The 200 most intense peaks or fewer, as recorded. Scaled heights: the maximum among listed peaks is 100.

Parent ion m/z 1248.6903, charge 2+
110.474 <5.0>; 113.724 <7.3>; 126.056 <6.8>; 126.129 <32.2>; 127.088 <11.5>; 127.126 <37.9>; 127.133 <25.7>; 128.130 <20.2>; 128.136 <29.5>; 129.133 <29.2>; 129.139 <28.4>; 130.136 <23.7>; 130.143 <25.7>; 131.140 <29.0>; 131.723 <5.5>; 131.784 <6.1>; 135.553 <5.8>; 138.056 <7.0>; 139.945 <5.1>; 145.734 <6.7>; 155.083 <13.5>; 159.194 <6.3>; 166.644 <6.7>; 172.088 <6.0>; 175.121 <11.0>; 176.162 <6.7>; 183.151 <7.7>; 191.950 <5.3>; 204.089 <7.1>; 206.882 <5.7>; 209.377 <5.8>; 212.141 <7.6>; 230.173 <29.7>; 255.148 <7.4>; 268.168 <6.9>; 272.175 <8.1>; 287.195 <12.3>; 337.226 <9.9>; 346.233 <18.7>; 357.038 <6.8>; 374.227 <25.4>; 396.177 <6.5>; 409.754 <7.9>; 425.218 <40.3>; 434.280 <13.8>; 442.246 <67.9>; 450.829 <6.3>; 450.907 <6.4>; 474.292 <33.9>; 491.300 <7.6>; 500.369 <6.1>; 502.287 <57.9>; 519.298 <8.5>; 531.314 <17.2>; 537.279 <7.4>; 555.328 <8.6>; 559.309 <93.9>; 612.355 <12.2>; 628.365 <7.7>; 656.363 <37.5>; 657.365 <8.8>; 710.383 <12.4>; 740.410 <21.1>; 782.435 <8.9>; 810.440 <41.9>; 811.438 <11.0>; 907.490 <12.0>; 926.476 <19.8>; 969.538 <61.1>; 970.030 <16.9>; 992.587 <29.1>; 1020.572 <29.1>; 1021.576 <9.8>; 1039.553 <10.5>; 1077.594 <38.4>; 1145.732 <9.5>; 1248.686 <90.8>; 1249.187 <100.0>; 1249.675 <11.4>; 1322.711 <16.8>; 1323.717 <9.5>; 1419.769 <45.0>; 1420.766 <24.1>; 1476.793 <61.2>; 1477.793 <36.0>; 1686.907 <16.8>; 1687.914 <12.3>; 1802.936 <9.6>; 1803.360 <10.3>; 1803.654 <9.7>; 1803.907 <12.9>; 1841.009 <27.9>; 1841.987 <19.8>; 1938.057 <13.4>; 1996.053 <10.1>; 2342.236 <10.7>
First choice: [TMT6plex]-GSQGPPGPIGPP[Oxidation]GLIGEQGIP[Oxidation]GPR
Estimated probability: 70%
Ion assignments: {"175.121": "y1+", "272.175": "y2+", "442.246": "y4+", "555.328": "y5+", "612.355": "y6+", "740.410": "y7+", "926.476": "y9+", "1039.553": "y10+", "1322.711": "y13+", "1419.769": "y14+", "710.383": "y14++", "1476.793": "y15+", "1686.907": "y17+", "1841.009": "y19+", "1938.057": "y20+", "969.538": "y20++", "287.195": "b1+", "374.227": "b2+", "502.287": "b3+", "559.309": "b4+", "656.363": "b5+", "810.440": "b7+", "907.490": "b8+", "1020.572": "b9+", "1077.594": "b10+", "255.148": "y2-NH3+", "425.218": "y4-NH3+", "346.233": "a2+", "474.292": "a3+", "531.314": "a4+", "628.365": "a5+", "992.587": "a9+", "1248.686": "prec++", "127.088": "internal-GP-CO", "155.083": "internal-GP", "268.168": "internal-GPI", "519.298": "internal-PPGPIG", "230.173": "intact tag", "126.129": "reporter ion", "127.126": "reporter ion", "127.133": "reporter ion", "128.130": "reporter ion", "128.136": "reporter ion", "129.133": "reporter ion", "129.139": "reporter ion", "130.136": "reporter ion", "130.143": "reporter ion", "131.140": "reporter ion", "657.365": "b5+ isotope", "811.438": "b7+ isotope", "1021.576": "b9+ isotope", "1249.187": "prec++ isotope", "1323.717": "y13+ isotope", "1420.766": "y14+ isotope", "1477.793": "y15+ isotope", "1687.914": "y17+ isotope"}

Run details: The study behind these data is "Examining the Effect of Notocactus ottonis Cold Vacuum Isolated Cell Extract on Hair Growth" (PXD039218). Recorded for this sample: organism: Mus musculus; material: skin; treatment: vehicle (propylene glycol, ethanol, water); time: 1 week; fraction: 4. The enzyme used for digestion was trypsin. The spectra come from Q Exactive, and fragmentation was by HCD.